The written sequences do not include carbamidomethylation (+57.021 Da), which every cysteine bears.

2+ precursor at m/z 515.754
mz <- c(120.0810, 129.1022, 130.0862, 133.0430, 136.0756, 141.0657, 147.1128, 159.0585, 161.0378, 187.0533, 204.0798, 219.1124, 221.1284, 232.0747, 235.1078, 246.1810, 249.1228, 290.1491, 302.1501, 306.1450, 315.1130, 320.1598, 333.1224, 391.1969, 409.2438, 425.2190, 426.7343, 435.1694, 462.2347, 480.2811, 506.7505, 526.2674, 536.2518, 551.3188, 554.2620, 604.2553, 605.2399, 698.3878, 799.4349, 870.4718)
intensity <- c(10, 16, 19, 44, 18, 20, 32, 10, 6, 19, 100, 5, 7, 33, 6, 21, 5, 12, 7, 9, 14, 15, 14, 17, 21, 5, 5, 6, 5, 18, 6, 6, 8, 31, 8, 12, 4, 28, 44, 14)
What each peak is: immonium F (120.0810) | y1-H2O (129.1022) | y1-NH3 (130.0862) | a1 (133.0430) | immonium Y (136.0756) | y1 (147.1128) | a2 (204.0798) | int FA (219.1124) | int TF-CO (221.1284) | b2 (232.0747) | int AY (235.1078) | y2 (246.1810) | int TF (249.1228) | int FAA (290.1491) | int ATF-H2O (302.1501) | int AAY (306.1450) | b3-H2O (315.1130) | int ATF (320.1598) | b3 (333.1224) | int ATFA (391.1969) | y3 (409.2438) | y8-H2O 2+ (426.7343) | y4 (480.2811) | precursor-H2O 2+ (506.7505) | y5 (551.3188) | b6-H2O (604.2553) | y6 (698.3878) | y7 (799.4349) | y8 (870.4718)
Rank 1: CATFAAYVK
Probability correct: 99%
Mods: only the fixed ones; Theoretical neutral mass: 1029.4954 Da; Share of listed intensity explained: 85%; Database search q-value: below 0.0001; From protein: Zinc finger protein on ecdysone puffs-like isoform X1 (LOC113497025, A0A7E5VVB2); Protein positions: 360-368; Organism: Trichoplusia ni

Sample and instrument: Source species: Trichoplusia ni. Sample details: strain: High Five cells; material: purified recombinant human UBR4/KCMF1/CALM1 complex with copurified insect proteins; extract: HisTrap affinity and size-exclusion purification. Digested with trypsin. Precursors were fragmented using HCD; instrument: Orbitrap Exploris 480.